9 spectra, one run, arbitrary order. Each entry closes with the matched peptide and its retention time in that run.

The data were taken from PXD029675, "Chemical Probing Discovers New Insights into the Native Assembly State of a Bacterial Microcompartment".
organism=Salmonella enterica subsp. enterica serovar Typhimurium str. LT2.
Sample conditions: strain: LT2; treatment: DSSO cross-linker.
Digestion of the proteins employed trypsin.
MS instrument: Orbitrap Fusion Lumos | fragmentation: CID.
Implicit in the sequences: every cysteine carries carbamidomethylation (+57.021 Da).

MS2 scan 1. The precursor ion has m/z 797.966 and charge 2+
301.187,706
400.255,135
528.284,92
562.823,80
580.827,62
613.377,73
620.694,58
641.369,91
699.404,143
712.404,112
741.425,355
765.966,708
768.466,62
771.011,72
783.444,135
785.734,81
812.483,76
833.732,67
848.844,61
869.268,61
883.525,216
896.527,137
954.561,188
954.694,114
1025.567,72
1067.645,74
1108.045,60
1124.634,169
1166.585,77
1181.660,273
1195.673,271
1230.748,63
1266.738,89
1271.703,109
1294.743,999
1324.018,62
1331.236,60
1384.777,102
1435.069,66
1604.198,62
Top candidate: IPLGM[+15.9949]LAAIEVAVPGK (confident, 99%)
Assignments:
- b13, 1294.743
- precursor-CH4SO++, 765.966
- y3, 301.187
- y15++, 741.425
- b12, 1195.673
- y9, 883.525
- y10, 954.561
- b11, 1124.634
- y7, 699.404
- b9, 896.527
- y4, 400.255
- b8, 783.444
- b7, 712.404
- y13, 1271.703
- y14, 1384.777
- b5, 528.284
- b6, 641.369
- y8, 812.483
- y11, 1067.645
- a6, 613.377
- b10, 1025.567
- b13-CH4SO, 1230.748
Eluted at 75.1 min

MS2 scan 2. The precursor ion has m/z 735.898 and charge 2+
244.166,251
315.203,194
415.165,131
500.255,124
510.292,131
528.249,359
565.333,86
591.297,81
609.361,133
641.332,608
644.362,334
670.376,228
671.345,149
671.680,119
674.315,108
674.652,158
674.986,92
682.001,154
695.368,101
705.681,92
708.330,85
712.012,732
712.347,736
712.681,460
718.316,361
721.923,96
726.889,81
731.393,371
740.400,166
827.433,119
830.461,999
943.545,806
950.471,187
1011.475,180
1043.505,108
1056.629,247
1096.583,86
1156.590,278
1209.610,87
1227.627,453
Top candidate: MPDALLVSSELAPK (confident, 99%)
Assignments:
- y8, 830.461
- y9, 943.545
- b6, 641.332
- b12, 1227.627
- y7, 731.393
- b5, 528.249
- y6, 644.362
- b11, 1156.590
- y2, 244.166
- y10, 1056.629
- y13++, 670.376
- y3, 315.203
- b7, 740.400
- int PDALLV, 609.361
- int PDALL, 510.292
- b4, 415.165
- a5, 500.255
- b8, 827.433
- b10, 1043.505
- b12-H2O, 1209.610
- precursor-H2O++, 726.889
Eluted at 66.6 min

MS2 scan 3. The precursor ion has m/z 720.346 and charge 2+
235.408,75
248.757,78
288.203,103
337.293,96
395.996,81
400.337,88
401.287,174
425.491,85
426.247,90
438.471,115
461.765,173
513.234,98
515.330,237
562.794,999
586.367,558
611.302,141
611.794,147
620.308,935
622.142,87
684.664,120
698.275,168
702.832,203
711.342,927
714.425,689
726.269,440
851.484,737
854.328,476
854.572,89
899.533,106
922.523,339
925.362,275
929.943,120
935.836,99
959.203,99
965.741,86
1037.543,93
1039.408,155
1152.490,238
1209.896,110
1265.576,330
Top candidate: AEDSDAHQANIIR (confident, 99%)
Assignments:
- y10++, 562.794
- y11++, 620.308
- precursor-H2O++, 711.342
- y7, 851.484
- y6, 714.425
- y5, 586.367
- b8, 854.328
- b7, 726.269
- y8, 922.523
- b12, 1265.576
- b9, 925.362
- b11, 1152.490
- y4, 515.330
- y3, 401.287
- y8++, 461.765
- a7, 698.275
- b10, 1039.408
- y11-NH3++, 611.794
- y11-H2O++, 611.302
- y2, 288.203
- y9, 1037.543
- y7++, 426.247
Eluted at 23.6 min

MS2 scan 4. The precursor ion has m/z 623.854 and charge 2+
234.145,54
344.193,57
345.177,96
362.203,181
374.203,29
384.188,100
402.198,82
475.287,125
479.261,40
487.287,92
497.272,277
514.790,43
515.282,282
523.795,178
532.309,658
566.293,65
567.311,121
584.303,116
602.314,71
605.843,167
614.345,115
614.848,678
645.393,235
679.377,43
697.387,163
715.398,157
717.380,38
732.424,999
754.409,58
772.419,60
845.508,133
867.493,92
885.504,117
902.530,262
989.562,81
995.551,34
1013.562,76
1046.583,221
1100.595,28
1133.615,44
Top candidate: LSGSGISIGIQSK (confident, 99%)
Assignments:
- y7, 732.424
- precursor-H2O++, 614.848
- y5, 532.309
- b6, 515.282
- b6-H2O, 497.272
- y9, 902.530
- y6, 645.393
- y11, 1046.583
- y3, 362.203
- y11++, 523.795
- b8-H2O, 697.387
- b8, 715.398
- y8, 845.508
- y4, 475.287
- y12++, 567.311
- b10, 885.504
- b7-H2O, 584.303
- b5-H2O, 384.188
- b4, 345.177
- b10-H2O, 867.493
- a6, 487.287
- b5, 402.198
- y10, 989.562
- b11, 1013.562
- b7, 602.314
- b9, 772.419
- b9-H2O, 754.409
- y3-H2O, 344.193
- y2, 234.145
- y12, 1133.615
- y11-H2O++, 514.790
- b11-H2O, 995.551
- a5, 374.203
- b12, 1100.595
Eluted at 46.4 min

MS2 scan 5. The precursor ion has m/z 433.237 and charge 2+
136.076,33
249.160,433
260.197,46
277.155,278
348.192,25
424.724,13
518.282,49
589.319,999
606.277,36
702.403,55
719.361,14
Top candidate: YLAEEIK (confident, 99%)
Assignments:
- y5, 589.319
- a2, 249.160
- b2, 277.155
- y6, 702.403
- y4, 518.282
- y2, 260.197
- b5, 606.277
- Imm-Y, 136.076
- b3, 348.192
- b6, 719.361
- precursor-NH3++, 424.724
Eluted at 33.3 min

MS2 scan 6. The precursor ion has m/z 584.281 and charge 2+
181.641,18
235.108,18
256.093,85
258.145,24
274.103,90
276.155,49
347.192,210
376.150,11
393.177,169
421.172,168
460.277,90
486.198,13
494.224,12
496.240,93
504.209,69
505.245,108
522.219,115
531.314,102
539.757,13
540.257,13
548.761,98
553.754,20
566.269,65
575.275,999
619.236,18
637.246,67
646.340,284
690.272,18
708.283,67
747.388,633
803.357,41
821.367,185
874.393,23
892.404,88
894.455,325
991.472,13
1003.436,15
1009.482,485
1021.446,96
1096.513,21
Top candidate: ASDFTDALAEK (confident, 99%)
Assignments:
- precursor-H2O++, 575.275
- y7, 747.388
- y9, 1009.482
- y8, 894.455
- y6, 646.340
- y3, 347.192
- b8, 821.367
- a4, 393.177
- b4, 421.172
- b5, 522.219
- y9++, 505.245
- y5, 531.314
- y10++, 548.761
- b10, 1021.446
- y9-H2O++, 496.240
- b3, 274.103
- y4, 460.277
- b9, 892.404
- b3-H2O, 256.093
- b5-H2O, 504.209
- b7, 708.283
- b6, 637.246
- y2, 276.155
- b8-H2O, 803.357
- y2-H2O, 258.145
- b9-H2O, 874.393
- y10, 1096.513
- b7-H2O, 690.272
- b6-H2O, 619.236
- b10-H2O, 1003.436
- y9-H2O, 991.472
- y10-H2O++ isotope, 540.257
- y10-H2O++, 539.757
- a5, 494.224
Eluted at 44.8 min

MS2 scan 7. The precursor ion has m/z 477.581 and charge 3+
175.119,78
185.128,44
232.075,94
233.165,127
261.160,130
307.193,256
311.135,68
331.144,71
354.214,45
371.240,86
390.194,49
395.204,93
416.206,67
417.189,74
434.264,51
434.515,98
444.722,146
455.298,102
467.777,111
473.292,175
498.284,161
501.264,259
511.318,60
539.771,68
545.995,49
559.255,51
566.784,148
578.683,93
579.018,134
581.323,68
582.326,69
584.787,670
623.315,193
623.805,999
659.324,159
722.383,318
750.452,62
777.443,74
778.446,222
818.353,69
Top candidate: LANMLCDPNVKR (confident, 99%)
Assignments:
- y10++, 623.805
- y8++, 501.264
- y5++, 307.193
- y11++, 659.324
- y9++, 566.784
- y7++, 444.722
- y1, 175.119
- b7, 818.353
- y10+++, 416.206
- b2, 185.128
Eluted at 34.6 min

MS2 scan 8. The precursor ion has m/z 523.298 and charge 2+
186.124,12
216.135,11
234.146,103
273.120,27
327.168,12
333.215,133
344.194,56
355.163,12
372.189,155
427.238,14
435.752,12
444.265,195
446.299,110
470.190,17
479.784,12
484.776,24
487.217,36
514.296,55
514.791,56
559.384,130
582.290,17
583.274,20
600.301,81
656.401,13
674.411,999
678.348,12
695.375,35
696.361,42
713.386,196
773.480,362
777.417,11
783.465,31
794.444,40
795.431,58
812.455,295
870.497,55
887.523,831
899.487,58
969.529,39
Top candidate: SANVDLLVSK (confident, 99%)
Assignments:
- y6, 674.411
- y8, 887.523
- y7, 773.480
- b8, 812.455
- b7, 713.386
- y8++, 444.265
- b4, 372.189
- y3, 333.215
- y5, 559.384
- y4, 446.299
- y2, 234.146
- b6, 600.301
- b9, 899.487
- b8-NH3, 795.431
- precursor-NH3++, 514.791
- a4, 344.194
- precursor-H2O++, 514.296
- y8-NH3, 870.497
- b7-NH3, 696.361
- b8-H2O, 794.444
- b5, 487.217
- b7-H2O, 695.375
- b3, 273.120
- b6-NH3, 583.274
- b5-NH3, 470.190
- b6-H2O, 582.290
- y6-H2O, 656.401
- y8-NH3++, 435.752
- b4-NH3, 355.163
- y9++, 479.784
- y2-H2O, 216.135
Eluted at 43.9 min

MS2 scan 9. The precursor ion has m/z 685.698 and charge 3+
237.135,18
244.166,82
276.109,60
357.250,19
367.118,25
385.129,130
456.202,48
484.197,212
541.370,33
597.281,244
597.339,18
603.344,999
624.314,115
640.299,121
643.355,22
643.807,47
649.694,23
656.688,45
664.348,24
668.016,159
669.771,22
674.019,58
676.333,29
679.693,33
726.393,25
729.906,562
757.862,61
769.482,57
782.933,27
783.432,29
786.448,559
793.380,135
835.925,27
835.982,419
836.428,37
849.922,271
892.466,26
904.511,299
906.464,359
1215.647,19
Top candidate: SCHVIPRPHSDVEAILPK (confident, 99%)
Assignments:
- y16+++, 603.344
- y13++, 729.906
- y14++, 786.448
- y15++, 835.982
- b16++, 906.464
- y16++, 904.511
- b15++, 849.922
- b5, 597.281
- b4, 484.197
- b14++, 793.380
- b3, 385.129
- y2, 244.166
- b13++, 757.862
- y7, 769.482
- a4, 456.202
- b11++, 643.807
- y17+++, 656.688
- y5, 541.370
- precursor-H2O+++, 679.693
- b3-H2O, 367.118
- y3, 357.250
- int HV, 237.135
Eluted at 37.4 min